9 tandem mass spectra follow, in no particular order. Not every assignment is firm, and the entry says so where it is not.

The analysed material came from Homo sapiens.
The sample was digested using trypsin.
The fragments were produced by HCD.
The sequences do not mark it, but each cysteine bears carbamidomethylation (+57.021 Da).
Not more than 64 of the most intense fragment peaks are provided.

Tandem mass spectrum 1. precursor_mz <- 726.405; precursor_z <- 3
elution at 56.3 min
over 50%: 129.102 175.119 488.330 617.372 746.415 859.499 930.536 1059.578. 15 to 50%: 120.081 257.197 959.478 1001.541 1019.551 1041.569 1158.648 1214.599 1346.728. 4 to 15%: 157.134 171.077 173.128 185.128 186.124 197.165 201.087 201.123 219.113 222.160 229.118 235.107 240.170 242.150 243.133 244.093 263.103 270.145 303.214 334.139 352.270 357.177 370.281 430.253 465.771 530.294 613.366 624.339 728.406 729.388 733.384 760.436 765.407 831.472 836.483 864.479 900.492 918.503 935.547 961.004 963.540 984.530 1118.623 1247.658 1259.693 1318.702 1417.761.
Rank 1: KKLQDFASTVEALEEGKKR
Conf.: high, 99%
Protein match: Myosin-11 (MYH11, P35749)
Order not fixed by the main ion series: Q4-D5, G16-K17
Marked peaks: 175.119 y1+, 303.214 y2+, 488.330 y4+, 617.372 y5+, 746.415 y6+, 859.499 y7+, 430.253 y7++, 930.536 y8+, 465.771 y8++, 1059.578 y9+, 530.294 y9++, 1158.648 y10+, 1259.693 y11+, 1346.728 y12+, 1417.761 y13+, 961.004 y17++, 257.197 b2+, 129.102 b2++, 370.281 b3+, 613.366 b5+, 760.436 b6+, 831.472 b7+, 918.503 b8+, 1019.551 b9+, 1118.623 b10+, 1247.658 b11+, 624.339 b11++, 1318.702 b12+, 728.406 y6-H2O+, 729.388 y6-NH3+, 1041.569 y9-H2O+, 240.170 b2-NH3+, 352.270 b3-H2O+, 900.492 b8-H2O+, 1001.541 b9-H2O+, 157.134 internal AL-CO, 173.128 internal TV-CO, 185.128 internal AL, 186.124 internal GK, 201.087 internal EA, 201.123 internal TV, 219.113 internal FA, 229.118 internal VE, 235.107 internal DF-CO, 242.150 internal LQ, 243.133 internal LE, 244.093 internal QD, 263.103 internal DF, 334.139 internal DFA, 357.177 internal LQD, 120.081 F immonium

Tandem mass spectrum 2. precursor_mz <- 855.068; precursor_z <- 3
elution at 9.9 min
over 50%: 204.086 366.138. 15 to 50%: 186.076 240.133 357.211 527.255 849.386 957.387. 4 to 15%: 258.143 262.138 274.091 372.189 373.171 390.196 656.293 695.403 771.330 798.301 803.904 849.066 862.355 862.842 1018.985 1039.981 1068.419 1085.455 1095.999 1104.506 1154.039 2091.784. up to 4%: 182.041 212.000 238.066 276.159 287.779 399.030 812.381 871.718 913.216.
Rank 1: QKVEKVKHEDQ[Deamidated]QQGEDEHQDK
Conf.: low, 50%
Other contenders: QKVEKVKHEDQQ[Deamidated]QGEDEHQDK (low, 40%); Q[Deamidated]KVEKVKHEDQQQGEDEHQDK (very low, 5%)
Localization is not certain.
Protein match: Beta-casein (CSN2, P05814)
Marked peaks, assuming the first: 262.138 y2+, 390.196 y3+, 527.255 y4+, 656.293 y5+, 771.330 y6+, 957.387 y8+, 1085.455 y9+, 862.355 y14++, 1039.981 y17++, 1104.506 y18++, 1154.039 y19++, 803.904 b13++, 1018.985 b17++, 372.189 y3-H2O+, 373.171 y3-NH3+, 1068.419 y9-NH3+, 1095.999 y18-NH3++, 240.133 b2-NH3+, 695.403 b6-NH3+, 849.066 p-H2O+++, 849.386 p-NH3+++

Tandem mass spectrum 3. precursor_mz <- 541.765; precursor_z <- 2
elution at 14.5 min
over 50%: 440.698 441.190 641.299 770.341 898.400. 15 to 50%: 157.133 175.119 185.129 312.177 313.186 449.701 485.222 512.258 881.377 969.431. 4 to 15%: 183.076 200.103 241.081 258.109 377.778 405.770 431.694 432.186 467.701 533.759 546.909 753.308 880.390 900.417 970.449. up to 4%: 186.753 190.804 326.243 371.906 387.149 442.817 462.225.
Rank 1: LAQEEAQ[Deamidated]HR
Conf.: high, 99%
Protein match: Alanine--tRNA ligase, mitochondrial (AARS2, Q5JTZ9)
Order not fixed by the main ion series: A6-Q7
Marked peaks: 175.119 y1+, 312.177 y2+, 512.258 y4+, 641.299 y5+, 770.341 y6+, 898.400 y7+, 449.701 y7++, 969.431 y8+, 485.222 y8++, 185.129 b2+, 313.186 b3+, 753.308 y6-NH3+, 880.390 y7-H2O+, 881.377 y7-NH3+, 440.698 y7-H2O++, 441.190 y7-NH3++, 157.133 a2+, 200.103 internal AQ, 258.109 internal QE, 387.149 internal QEE

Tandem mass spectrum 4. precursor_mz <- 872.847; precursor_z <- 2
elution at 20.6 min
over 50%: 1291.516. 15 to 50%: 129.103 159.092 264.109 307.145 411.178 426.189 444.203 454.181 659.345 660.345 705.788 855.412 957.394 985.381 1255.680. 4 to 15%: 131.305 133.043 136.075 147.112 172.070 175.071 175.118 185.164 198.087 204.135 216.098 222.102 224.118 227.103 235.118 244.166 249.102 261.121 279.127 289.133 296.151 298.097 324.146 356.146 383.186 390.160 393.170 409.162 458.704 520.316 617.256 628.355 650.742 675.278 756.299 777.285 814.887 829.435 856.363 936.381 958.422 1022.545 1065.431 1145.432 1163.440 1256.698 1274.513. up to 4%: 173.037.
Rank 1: [Carbamyl]-SWHPEEFNCAHCK
Conf.: fairly high, 90%
Protein match: PDZ and LIM domain protein 5 (PDLIM5, Q96HC4)
Order not fixed by the main ion series: S1-H3, P4-E5, F7-N8, C9-A10
Marked peaks: 147.112 y1+, 307.145 y2+, 444.203 y3+, 675.278 y5+, 936.381 y7+, 1065.431 y8+, 1291.516 y10+, 454.181 b3+, 129.103 y1-H2O+, 1274.513 y10-NH3+, 705.788 y11-H2O++, 289.133 a2+, 426.189 a3+, 227.103 internal PE, 235.118 internal HP, 296.151 internal WH-CO, 298.097 internal HC, 324.146 internal WH, 356.146 internal PEE, 617.256 internal PEEFN, 777.285 internal PEEFNC, 133.043 C(cam) immonium, 159.092 W immonium

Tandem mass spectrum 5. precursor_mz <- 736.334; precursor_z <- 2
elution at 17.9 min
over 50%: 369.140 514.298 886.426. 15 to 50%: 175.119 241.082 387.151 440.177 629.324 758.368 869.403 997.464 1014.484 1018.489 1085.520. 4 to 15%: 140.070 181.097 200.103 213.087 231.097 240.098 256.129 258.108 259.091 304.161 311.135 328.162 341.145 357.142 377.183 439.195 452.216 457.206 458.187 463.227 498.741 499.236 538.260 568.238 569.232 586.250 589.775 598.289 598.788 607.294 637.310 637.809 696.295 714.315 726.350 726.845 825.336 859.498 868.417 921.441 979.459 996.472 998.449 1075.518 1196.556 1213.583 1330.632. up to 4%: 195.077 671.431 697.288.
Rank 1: EQ[Deamidated]QAQQEDPIER
Conf.: fairly high, 95%
Other contenders: EQQ[Deamidated]AQQEDPIER (very low, 5%)
Localization is not certain.
Protein match: Rab GTPase-activating protein 1 (RABGAP1, Q9Y3P9)
Order not fixed by the main ion series: E1-Q2, P9-I10
Marked peaks, assuming the first: 175.119 y1+, 304.161 y2+, 514.298 y4+, 629.324 y5+, 758.368 y6+, 886.426 y7+, 1014.484 y8+, 1085.520 y9+, 1213.583 y10+, 607.294 y10++, 259.091 b2+, 387.151 b3+, 458.187 b4+, 586.250 b5+, 868.417 y7-H2O+, 869.403 y7-NH3+, 996.472 y8-H2O+, 997.464 y8-NH3+, 498.741 y8-H2O++, 499.236 y8-NH3++, 1196.556 y10-NH3+, 598.289 y10-H2O++, 241.082 b2-H2O+, 369.140 b3-H2O+, 440.177 b4-H2O+, 568.238 b5-H2O+, 696.295 b6-H2O+, 825.336 b7-H2O+, 231.097 a2+, 200.103 internal QA, 213.087 internal DP, 258.108 internal Q[Deamidated]Q, 328.162 internal QAQ, 457.206 internal Q[Deamidated]QAQ, 598.788 y10-H2O++ 13C

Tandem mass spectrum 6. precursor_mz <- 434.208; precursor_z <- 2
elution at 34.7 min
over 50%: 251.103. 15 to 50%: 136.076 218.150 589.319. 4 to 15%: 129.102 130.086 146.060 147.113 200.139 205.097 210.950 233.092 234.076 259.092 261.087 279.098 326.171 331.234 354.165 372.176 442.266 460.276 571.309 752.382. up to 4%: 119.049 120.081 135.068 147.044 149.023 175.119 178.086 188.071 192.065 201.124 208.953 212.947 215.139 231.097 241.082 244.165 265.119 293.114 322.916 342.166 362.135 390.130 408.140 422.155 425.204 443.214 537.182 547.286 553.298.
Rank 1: N[Deamidated]YEEIAK
Conf.: high, 99%
Protein match: Transmembrane emp24 domain-containing protein 10 (TMED10, P49755)
Order not fixed by the main ion series: none
Marked peaks: 147.113 y1+, 218.150 y2+, 331.234 y3+, 460.276 y4+, 589.319 y5+, 752.382 y6+, 279.098 b2+, 408.140 b3+, 537.182 b4+, 129.102 y1-H2O+, 130.086 y1-NH3+, 200.139 y2-H2O+, 201.124 y2-NH3+, 442.266 y4-H2O+, 571.309 y5-H2O+, 261.087 b2-H2O+, 390.130 b3-H2O+, 251.103 a2+, 425.204 p-H2O++, 231.097 internal EE-CO, 241.082 internal EE-H2O, 259.092 internal EE, 265.119 internal YE-CO, 293.114 internal YE, 354.165 internal EEI-H2O, 372.176 internal EEI, 422.155 internal YEE, 443.214 internal EEIA, 136.076 Y immonium

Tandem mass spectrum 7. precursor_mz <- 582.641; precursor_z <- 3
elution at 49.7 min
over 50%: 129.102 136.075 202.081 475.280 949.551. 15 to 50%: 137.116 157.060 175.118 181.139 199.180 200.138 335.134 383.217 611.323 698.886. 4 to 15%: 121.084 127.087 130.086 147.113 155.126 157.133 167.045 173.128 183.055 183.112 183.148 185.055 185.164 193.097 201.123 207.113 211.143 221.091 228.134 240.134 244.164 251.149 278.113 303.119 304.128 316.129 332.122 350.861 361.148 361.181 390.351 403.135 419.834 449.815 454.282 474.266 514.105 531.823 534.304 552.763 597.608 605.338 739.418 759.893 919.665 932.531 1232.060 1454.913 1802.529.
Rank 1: SNFGYNIPLKHLADR as its M+1 isotope
Conf.: fairly high, 90%
Protein match: Proteasome subunit alpha type-3 (PSMA3, P25788)
Order not fixed by the main ion series: S1-N2, G4-N6, P8-L9, A13-D14
Marked peaks: 175.118 y1+, 361.181 y3+, 474.266 y4+, 611.323 y5+, 739.418 y6+, 949.551 y8+, 475.280 y8++, 531.823 y9++, 698.886 y12++, 202.081 b2+, 932.531 y8-NH3+, 185.055 b2-NH3+, 332.122 b3-NH3+, 183.148 internal IP-CO, 193.097 internal GY-CO, 200.138 internal NI-CO, 211.143 internal IP, 221.091 internal GY, 228.134 internal NI, 251.149 internal HL, 278.113 internal YN, 335.134 internal GYN, 136.075 Y immonium

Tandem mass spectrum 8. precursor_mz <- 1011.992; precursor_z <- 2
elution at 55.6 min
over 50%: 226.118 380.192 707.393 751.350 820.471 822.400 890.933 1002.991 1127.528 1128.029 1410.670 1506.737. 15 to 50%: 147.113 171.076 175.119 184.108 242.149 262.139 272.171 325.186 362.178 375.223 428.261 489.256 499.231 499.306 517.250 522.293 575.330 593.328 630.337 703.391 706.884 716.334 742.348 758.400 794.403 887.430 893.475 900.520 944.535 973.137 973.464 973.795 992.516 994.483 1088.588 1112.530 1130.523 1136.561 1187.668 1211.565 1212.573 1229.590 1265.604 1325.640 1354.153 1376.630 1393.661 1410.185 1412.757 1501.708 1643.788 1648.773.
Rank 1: ELHHLQEQN[Deamidated]VSNAFLDK
Conf.: medium, 80%
Other contenders: ELHHLQEQ[Deamidated]NVSNAFLDK (very low, 20%)
Localization is not certain.
Protein match: Ceruloplasmin (CP, P00450)
Marked peaks, assuming the first: 147.113 y1+, 262.139 y2+, 375.223 y3+, 522.293 y4+, 593.328 y5+, 794.403 y7+, 893.475 y8+, 1136.561 y10+, 1265.604 y11+, 1393.661 y12+, 1506.737 y13+, 1643.788 y14+, 822.400 y14++, 890.933 y15++, 380.192 b3+, 517.250 b4+, 630.337 b5+, 758.400 b6+, 887.430 b7+, 1130.523 b9+, 1229.590 b10+, 1501.708 b13+, 751.350 b13++, 1648.773 b14+, 1376.630 y12-NH3+, 362.178 b3-H2O+, 1211.565 b10-H2O+, 1212.573 b10-NH3+, 742.348 b13-H2O++, 489.256 a4+, 1002.991 p-H2O++, 242.149 internal LQ

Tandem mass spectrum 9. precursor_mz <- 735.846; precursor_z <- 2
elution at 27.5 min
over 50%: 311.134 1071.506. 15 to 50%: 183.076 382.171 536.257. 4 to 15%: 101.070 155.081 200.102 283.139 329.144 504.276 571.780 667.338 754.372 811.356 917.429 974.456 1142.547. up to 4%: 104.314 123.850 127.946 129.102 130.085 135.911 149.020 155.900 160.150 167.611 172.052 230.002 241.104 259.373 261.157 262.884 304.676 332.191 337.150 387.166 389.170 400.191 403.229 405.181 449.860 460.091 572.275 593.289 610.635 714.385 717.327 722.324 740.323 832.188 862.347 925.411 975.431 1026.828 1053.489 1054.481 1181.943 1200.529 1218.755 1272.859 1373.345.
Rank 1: [Acetyl]-TGQAPGYSYTAANK
Conf.: high, 99%
Protein match: Cytochrome c (CYCS, P99999)
Order not fixed by the main ion series: T1-Q3, N13-K14
Marked peaks: 261.157 y2+, 332.191 y3+, 403.229 y4+, 504.276 y5+, 667.338 y6+, 754.372 y7+, 917.429 y8+, 974.456 y9+, 1071.506 y10+, 536.257 y10++, 1142.547 y11+, 571.780 y11++, 329.144 b3+, 717.327 b7+, 129.102 y1-H2O+, 130.085 y1-NH3+, 1053.489 y10-H2O+, 1054.481 y10-NH3+, 183.076 b2-H2O+, 311.134 b3-H2O+, 382.171 b4-H2O+, 155.081 internal PG, 200.102 internal QA, 101.070 Q immonium